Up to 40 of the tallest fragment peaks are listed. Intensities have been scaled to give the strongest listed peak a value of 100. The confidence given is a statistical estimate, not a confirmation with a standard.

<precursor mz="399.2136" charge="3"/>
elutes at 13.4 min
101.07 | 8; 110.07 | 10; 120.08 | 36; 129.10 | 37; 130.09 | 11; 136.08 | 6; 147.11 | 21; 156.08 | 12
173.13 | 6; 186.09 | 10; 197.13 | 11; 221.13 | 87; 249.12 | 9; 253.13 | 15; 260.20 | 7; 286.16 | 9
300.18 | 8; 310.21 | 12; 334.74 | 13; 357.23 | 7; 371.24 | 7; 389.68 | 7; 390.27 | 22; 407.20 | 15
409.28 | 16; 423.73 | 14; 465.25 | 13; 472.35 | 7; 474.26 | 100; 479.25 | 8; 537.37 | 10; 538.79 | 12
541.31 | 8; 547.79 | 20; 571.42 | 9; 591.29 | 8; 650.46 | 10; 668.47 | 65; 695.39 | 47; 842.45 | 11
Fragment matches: y1 +H (156.08), y2 +P (253.13), y4 +PG (407.20), y6 +PS (591.29), y8^2+ +VR (423.73), y9^2+ +T (474.26), y10^2+ +F (547.79), b2 +TF (249.12), y9-H2O^2+ (465.25), y10-H2O^2+ (538.79), a2 (221.13), int. TVR (357.23), H immonium (110.07), F immonium (120.08)
Proposed peptide: TFTVRPSPGPH
Assignment confidence: confident
Chemical formula: C54H82N16O15
Precursor mass error: +3.7 ppm
Share of listed intensity explained: 48%
Bonds covered: 7 of 10
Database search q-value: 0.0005
Protein: Small ribosomal subunit protein eS4 (rps4e, P62428)
Protein positions: 27-37
Taxon: Methanococcus maripaludis
Specificity: one end was not made by the enzyme
Order taken from the database: V4-R5, P6-S7, P8-G9

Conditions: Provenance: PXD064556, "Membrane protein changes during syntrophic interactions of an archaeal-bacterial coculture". Organisms in this study: Nitratidesulfovibrio vulgaris str. Hildenborough and Methanococcus maripaludis S2. Conditions of this sample: treatment: monoculture; material: whole cells; medium: CCMA medium, anaerobic, 37 °C; time: stationary phase. Digested with trypsin. Which instrument and fragmentation? Orbitrap Exploris 480 and HCD.